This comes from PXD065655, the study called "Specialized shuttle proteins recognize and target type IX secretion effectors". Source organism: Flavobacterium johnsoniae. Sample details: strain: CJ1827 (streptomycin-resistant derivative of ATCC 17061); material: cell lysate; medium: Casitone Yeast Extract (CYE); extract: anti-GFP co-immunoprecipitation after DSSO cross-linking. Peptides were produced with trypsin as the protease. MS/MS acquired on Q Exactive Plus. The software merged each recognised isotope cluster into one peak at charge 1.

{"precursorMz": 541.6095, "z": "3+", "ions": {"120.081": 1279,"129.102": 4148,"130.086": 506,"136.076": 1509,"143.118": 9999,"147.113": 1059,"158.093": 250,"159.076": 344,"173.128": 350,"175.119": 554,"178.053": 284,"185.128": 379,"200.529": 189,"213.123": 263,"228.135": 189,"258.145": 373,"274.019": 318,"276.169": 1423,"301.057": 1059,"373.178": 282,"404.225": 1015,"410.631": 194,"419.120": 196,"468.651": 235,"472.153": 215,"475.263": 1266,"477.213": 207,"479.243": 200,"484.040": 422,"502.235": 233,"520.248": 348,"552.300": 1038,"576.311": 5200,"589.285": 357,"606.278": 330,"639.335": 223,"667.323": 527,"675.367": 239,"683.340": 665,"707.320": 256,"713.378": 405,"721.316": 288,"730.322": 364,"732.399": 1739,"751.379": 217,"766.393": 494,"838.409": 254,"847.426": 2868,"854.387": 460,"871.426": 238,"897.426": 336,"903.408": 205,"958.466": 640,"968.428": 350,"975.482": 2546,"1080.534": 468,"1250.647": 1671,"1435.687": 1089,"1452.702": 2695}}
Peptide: [+57.0215]-ISDFKQDGVTAQTR
Confidence in the match: 85%
Formula: C68H111N21O25; Precursor mass error: +0.4 ppm; Bond coverage: 13 of 13; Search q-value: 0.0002; Protein: Peptidase family M1 (SAMN05444388_101750, A0A1M5H924); Organism: Flavobacterium johnsoniae; Precursor neutral mass: 1621.807 Da; Stretches of unproven order: none
Peak identities: 120.081 = F immonium | 143.118 = a1 | 158.093 = y1-NH3 | 175.119 = y1 | 258.145 = b2 | 276.169 = y2 | 373.178 = b3 | 404.225 = y3 | 475.263 = y4 | 479.243 = y9-H2O^2 | 502.235 = b4-H2O | 520.248 = b4 | 552.300 = y10^2 | 576.311 = y5 | 675.367 = y6 | 683.340 = y12^2 | 732.399 = y7 | 847.426 = y8 | 958.466 = y9-NH3 | 975.482 = y9 | 1250.647 = y11 | 1435.687 = y13-NH3 | 1452.702 = y13